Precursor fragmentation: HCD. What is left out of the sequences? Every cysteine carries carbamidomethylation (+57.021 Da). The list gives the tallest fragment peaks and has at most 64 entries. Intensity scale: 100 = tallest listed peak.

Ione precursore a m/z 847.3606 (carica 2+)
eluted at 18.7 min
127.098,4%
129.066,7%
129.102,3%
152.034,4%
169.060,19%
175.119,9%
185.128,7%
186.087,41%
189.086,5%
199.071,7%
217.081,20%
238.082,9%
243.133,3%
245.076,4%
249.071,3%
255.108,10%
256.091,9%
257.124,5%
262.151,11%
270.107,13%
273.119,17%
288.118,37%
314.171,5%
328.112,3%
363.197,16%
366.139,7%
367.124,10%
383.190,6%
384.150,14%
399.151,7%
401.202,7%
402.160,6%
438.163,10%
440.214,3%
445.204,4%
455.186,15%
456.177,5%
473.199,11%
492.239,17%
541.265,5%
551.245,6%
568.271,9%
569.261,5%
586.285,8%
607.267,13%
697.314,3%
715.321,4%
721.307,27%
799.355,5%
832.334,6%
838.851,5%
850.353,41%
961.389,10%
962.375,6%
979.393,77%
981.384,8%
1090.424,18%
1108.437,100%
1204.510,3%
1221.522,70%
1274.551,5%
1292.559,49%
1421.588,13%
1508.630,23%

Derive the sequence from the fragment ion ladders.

The precursor appears at m/z 847.3606 with charge 2+; its neutral mass is 1692.707 Da.

With water plus a proton (19.018) as the starting point, the y ladder from the C-terminus reads:
y1 175.119: +156.101 = R
y2 262.151: +87.032 = S
y3 363.197: +101.046 = T
y4 492.239: +129.042 = E
y5 607.267: +115.028 = D
y6 721.307: +114.040 = N
y7 850.353: +129.046 = E
y8 979.393: +129.040 = E
y9 1108.437: +129.044 = E
y10 1221.522: +113.085 = L/I
y11 1292.559: +71.037 = A
y12 1421.588: +129.029 = E
y13 1508.630: +87.042 = S
Delta (MH+ - last y): 185.08 = a gap, perhaps A + N, or G + Q

The b ions, taken from the N-terminus, build up from a proton (1.007):
b2 186.087: +185.080 = a gap, perhaps A + N, or G + Q
b3 273.119: +87.032 = S
b4 402.160: +129.041 = E
b5 473.199: +71.039 = A
b6 586.285: +113.086 = L/I
b7 715.321: +129.036 = E

Result: <gap 185.080>SEALEEENDETSR, incomplete where a mass is shown. L is written for L/I.

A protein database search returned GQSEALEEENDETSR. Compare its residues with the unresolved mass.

GQ accounts for the 185.080 gap (calc. 185.080).
Calculated mass 1692.707 Da; observed 1692.707 Da.

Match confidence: very strong, 99%
Fragment matches:
* 169.060 = b2-NH3
* 175.119 = y1
* 185.128 = internal AL
* 186.087 = b2
* 189.086 = internal TS
* 199.071 = internal SE-H2O
* 217.081 = internal SE
* 243.133 = internal LE
* 245.076 = internal DE
* 255.108 = b3-H2O
* 256.091 = b3-NH3
* 262.151 = y2
* 270.107 = internal SEA-H2O
* 273.119 = b3
* 288.118 = internal SEA
* 314.171 = internal EAL
* 363.197 = y3
* 384.150 = b4-H2O
* 401.202 = internal SEAL
* 402.160 = b4
* 445.204 = a5
* 455.186 = b5-H2O
* 456.177 = b5-NH3
* 473.199 = b5
* 492.239 = y4
* 568.271 = b6-H2O
* 569.261 = b6-NH3
* 586.285 = b6
* 607.267 = y5
* 697.314 = b7-H2O
* 715.321 = b7
* 721.307 = y6
* 832.334 = y7-H2O
* 838.851 = p-NH3(2+)
* 850.353 = y7
* 961.389 = y8-H2O
* 962.375 = y8-NH3
* 979.393 = y8
* 1090.424 = y9-H2O
* 1108.437 = y9
* 1221.522 = y10
* 1274.551 = y11-H2O
* 1292.559 = y11
* 1421.588 = y12
* 1508.630 = y13